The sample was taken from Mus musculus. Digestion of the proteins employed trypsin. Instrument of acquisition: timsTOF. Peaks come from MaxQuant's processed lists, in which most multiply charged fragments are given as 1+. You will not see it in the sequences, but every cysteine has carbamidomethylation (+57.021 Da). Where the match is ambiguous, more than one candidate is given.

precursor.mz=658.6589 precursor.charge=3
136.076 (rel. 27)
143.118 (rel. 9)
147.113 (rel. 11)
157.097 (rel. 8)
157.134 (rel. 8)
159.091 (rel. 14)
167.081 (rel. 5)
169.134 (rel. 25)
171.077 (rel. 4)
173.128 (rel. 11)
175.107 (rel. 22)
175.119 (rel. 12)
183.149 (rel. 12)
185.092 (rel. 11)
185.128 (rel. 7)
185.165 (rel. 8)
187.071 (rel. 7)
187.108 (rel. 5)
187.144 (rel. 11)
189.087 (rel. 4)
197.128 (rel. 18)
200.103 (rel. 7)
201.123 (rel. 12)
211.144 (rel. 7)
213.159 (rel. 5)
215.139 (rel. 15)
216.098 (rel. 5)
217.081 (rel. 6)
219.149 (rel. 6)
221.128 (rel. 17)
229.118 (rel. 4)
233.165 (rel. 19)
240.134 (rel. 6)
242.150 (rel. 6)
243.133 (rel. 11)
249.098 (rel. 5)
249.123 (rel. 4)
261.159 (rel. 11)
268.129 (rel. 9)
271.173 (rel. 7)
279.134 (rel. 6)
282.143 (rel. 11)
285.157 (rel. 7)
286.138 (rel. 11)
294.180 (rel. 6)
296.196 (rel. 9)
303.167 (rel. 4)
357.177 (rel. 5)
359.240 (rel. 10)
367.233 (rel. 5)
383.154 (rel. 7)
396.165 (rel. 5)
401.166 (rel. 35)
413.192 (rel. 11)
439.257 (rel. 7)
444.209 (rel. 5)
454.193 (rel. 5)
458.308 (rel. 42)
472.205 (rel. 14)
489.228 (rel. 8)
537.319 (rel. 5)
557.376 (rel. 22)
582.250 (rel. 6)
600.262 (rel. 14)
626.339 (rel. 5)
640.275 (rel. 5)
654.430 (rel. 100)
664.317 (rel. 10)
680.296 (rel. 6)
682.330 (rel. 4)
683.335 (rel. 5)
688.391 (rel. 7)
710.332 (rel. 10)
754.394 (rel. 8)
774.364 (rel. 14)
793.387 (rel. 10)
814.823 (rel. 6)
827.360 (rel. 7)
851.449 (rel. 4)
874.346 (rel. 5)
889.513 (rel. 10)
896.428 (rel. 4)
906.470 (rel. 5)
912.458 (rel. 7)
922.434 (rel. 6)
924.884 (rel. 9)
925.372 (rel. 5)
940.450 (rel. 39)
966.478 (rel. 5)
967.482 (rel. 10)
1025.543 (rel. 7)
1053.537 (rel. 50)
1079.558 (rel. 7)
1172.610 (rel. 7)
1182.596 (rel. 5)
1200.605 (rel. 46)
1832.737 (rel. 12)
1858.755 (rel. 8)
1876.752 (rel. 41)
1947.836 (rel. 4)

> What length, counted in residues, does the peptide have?
The peptide is 18 residues long.

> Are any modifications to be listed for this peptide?
None to report.

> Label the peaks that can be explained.
175.107 [y2 +GV] | 303.167 [y3 +Q] | 489.228 [y5 +DA] | 774.364 [y8 +PST] | 261.159 [b2 +FL] | 626.339 [b5 +LDH] | 754.394 [b6 +Q] | 940.450 [b8 +GE] | 1053.537 [b9 +L] | 1200.605 [b10 +F] | 157.097 [y2-18] | 285.157 [y3-18] | 286.138 [y3-17] | 357.177 [y4-17] | 472.205 [y5-17] | 793.387 [b7-18] | 922.434 [b8-18] | 1182.596 [b10-18] | 233.165 [a2] | 912.458 [a8] | 1025.543 [a9] | 1172.610 [a10] | 401.166 [int PSTD] | 600.262 [int PSTDAQ]

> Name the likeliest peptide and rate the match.
FLLDHQGELFPSTDAQGV
Reliability: confident

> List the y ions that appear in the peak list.
y2, y3, y5 and y8.

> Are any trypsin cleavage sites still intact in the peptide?
No missed cleavages.

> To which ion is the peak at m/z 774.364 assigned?
The peak at m/z 774.364 is assigned to y8, which represents the last 8 residues (PSTDAQGV), charge 1+.